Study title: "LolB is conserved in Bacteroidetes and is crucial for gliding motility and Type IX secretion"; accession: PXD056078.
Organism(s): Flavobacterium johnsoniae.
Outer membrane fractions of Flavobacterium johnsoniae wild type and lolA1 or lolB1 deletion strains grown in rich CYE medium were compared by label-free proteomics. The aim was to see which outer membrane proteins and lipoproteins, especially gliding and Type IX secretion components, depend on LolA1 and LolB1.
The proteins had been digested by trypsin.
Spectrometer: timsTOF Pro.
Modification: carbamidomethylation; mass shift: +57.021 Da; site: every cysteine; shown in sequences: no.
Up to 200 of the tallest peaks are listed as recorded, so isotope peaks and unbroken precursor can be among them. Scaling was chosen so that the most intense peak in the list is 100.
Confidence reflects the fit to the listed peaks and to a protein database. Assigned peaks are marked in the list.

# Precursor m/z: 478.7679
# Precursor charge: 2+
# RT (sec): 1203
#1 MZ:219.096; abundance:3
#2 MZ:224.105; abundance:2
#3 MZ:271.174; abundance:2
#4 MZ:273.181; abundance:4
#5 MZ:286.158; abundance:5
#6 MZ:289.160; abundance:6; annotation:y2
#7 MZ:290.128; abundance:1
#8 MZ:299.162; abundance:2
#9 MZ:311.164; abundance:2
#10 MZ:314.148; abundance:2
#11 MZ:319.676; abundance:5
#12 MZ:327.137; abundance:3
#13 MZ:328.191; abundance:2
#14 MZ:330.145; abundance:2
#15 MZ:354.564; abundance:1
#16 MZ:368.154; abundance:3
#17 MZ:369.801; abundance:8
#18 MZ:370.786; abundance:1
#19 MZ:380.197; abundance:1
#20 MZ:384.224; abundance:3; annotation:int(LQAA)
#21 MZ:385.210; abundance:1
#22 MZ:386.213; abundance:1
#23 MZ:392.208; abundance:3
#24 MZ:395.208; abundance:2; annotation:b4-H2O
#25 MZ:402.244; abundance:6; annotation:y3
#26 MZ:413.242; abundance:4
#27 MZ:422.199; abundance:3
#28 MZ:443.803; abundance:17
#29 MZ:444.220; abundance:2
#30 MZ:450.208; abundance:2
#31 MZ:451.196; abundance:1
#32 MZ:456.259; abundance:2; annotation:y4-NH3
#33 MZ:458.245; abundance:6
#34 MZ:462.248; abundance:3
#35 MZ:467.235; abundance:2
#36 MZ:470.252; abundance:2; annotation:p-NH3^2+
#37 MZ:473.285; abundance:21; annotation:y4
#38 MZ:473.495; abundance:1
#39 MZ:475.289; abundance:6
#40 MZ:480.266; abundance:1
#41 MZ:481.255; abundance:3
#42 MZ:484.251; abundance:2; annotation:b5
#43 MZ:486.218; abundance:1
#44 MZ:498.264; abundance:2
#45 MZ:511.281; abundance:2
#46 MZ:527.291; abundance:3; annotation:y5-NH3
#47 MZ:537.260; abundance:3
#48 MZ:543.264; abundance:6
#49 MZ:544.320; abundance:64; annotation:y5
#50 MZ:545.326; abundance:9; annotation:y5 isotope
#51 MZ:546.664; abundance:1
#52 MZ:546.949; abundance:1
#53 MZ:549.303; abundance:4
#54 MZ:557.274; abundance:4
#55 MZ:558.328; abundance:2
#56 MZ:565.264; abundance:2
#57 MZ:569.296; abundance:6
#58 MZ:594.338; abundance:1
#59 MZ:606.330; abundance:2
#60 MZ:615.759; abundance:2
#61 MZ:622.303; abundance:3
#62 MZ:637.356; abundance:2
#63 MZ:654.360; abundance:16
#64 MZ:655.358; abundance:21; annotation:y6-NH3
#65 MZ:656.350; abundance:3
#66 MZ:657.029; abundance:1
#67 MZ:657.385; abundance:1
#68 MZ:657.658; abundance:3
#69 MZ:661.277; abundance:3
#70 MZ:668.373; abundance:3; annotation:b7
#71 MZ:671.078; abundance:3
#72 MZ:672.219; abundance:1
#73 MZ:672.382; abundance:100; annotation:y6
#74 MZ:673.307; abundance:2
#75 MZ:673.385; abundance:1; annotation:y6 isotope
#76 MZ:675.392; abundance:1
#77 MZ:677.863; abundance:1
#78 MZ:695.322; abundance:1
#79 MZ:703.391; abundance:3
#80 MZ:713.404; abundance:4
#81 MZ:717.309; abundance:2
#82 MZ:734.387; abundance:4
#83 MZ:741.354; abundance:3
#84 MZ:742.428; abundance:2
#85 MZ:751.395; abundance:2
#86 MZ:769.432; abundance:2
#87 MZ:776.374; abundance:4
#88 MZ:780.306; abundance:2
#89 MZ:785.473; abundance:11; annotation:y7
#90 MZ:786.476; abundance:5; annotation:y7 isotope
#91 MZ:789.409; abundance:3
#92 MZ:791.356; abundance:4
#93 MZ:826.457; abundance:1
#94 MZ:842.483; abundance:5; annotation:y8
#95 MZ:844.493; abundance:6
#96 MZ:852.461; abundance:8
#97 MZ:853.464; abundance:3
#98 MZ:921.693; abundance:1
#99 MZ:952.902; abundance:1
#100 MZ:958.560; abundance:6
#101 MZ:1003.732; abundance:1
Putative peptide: NGLQAAINR
Chance of being right: 99%
Alternative assignments: none
Mods: none; Calculated mass: 955.5199 Da; Precursor error: +1.4 ppm; Matched intensity: 52%; Bonds covered: 7 of 8; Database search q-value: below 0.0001; From protein: Peptidase family M57 (Fjoh_4241, A5FC16); Residues: 128-136; Organism: Flavobacterium johnsoniae; Order taken from the database: N8-R9